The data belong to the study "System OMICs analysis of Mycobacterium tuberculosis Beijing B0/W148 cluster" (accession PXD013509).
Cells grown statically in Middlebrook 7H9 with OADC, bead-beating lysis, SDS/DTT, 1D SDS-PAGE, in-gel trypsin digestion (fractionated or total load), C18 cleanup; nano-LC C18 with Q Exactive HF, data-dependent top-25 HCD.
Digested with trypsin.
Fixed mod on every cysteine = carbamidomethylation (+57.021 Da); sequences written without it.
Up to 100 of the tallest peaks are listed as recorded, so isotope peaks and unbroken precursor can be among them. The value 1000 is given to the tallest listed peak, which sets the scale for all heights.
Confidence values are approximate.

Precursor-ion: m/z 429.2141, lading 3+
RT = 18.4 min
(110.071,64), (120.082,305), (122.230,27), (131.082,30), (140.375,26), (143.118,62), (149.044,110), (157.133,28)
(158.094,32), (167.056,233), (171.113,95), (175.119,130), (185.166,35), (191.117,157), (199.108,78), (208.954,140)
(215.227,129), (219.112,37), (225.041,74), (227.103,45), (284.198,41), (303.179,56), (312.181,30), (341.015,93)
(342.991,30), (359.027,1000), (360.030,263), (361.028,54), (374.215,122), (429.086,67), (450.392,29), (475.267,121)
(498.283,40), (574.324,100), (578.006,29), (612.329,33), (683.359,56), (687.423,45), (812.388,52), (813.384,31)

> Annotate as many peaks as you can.
Imm-F 120.082; a2 191.117; y1 175.119; Imm-H 110.071; y6 683.359; y7 812.388; y4 498.283; b2 219.112; y5 612.329; y1-NH3 158.094; y2 312.181

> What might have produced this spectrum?
AFGTPEANSVHR
ID confidence: near certain

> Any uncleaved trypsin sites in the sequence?
None present.

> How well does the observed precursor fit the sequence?
The m/z calculates to 429.2143, so the error is -0.5 ppm.